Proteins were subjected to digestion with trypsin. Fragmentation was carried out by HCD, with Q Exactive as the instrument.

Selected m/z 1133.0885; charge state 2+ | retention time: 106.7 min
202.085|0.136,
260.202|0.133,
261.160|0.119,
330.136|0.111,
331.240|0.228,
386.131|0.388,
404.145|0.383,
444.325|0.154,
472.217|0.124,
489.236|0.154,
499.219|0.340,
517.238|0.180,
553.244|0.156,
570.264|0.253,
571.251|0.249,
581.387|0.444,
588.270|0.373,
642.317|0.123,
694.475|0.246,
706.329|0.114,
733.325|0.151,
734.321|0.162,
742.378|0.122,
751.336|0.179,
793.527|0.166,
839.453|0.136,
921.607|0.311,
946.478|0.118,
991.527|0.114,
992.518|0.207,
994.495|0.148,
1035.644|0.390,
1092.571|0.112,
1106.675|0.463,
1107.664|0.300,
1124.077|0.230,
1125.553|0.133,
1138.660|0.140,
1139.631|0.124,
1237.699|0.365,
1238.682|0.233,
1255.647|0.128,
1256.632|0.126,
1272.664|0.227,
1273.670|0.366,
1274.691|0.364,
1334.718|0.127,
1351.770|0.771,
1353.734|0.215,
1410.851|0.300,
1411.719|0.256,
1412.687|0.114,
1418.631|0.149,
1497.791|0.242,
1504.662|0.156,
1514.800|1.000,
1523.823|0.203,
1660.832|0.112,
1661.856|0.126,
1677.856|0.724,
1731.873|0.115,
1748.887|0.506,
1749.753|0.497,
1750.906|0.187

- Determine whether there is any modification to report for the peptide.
  Negative.

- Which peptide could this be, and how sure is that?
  {"DSNSLAYYNMANGAVIHLALK": "99%"}

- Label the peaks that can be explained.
  202.085: internal SN, 260.202: y2, 331.240: y3, 386.131: b4-H2O, 404.145: b4, 444.325: y4, 489.236: a5, 499.219: b5-H2O, 517.238: b5, 570.264: b6-H2O, 571.251: b6-NH3, 581.387: y5, 588.270: b6, 694.475: y6, 733.325: b7-H2O, 734.321: b7-NH3, 751.336: b7, 793.527: y7, 839.453: y15++, 921.607: y9, 994.495: b19-H2O++, 1035.644: y10, 1106.675: y11, 1124.077: precursor-H2O++, 1237.699: y12, 1334.718: y13-NH3, 1351.770: y13, 1497.791: y14-NH3, 1514.800: y14, 1660.832: y15-NH3, 1677.856: y15, 1731.873: y16-NH3, 1748.887: y16

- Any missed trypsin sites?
  No missed sites.

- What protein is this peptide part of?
  Splicing factor 3A subunit 1 (SF3A1, Q15459), residues 766 to 786.

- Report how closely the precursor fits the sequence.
  The theoretical value, m/z 1133.0703, yields a relative error of +16.1 ppm.